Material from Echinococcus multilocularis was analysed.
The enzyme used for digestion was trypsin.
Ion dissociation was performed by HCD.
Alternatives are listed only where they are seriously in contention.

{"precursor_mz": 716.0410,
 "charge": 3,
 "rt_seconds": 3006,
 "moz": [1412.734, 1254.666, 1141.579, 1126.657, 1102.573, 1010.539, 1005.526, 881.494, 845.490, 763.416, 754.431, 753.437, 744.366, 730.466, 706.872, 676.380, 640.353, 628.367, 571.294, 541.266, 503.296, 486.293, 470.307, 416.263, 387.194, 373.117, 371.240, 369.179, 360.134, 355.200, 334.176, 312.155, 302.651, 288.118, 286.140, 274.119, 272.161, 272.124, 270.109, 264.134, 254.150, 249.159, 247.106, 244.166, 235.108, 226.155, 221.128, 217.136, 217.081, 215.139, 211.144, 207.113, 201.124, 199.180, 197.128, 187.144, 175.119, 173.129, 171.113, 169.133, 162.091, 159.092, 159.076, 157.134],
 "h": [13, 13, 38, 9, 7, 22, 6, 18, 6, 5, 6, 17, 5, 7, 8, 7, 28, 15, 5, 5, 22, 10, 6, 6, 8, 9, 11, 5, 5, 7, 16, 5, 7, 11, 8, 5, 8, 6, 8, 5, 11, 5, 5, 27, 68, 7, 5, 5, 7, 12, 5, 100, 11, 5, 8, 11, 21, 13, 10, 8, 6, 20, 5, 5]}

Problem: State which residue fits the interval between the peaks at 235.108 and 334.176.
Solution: The two peaks differ by 99.068; this matches valine (V), residue mass 99.068.

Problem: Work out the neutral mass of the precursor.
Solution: Mass (neutral) 2145.101 Da, computed as (m/z − 1.00728) × 3.

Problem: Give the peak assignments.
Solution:
mz,ion
175.119,y1 +R
416.263,y3 +QL
503.296,y4 +S
640.353,y5 +H
753.437,y6 +L
881.494,y7 +Q
1010.539,y8 +E
1141.579,y9 +M
571.294,y9²⁺
1254.666,y10 +I
1412.734,y12 +GT
706.872,y12²⁺
763.416,y13²⁺ +L
235.108,b2 +SF
334.176,b3 +V
1005.526,b10
207.113,a2
159.076,GT internal
171.113,VA internal
187.144,TL-CO internal
197.128,TL-H2O internal
215.139,TL internal
217.081,DT internal
254.150,TLG-H2O internal
270.109,ADT-H2O internal
272.161,TLG internal
286.140,VAD internal
288.118,ADT internal

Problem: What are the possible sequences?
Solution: SFVADTLGTIMEQLHSQLR
Confidence in the match: 0.99
Could also be: none in contention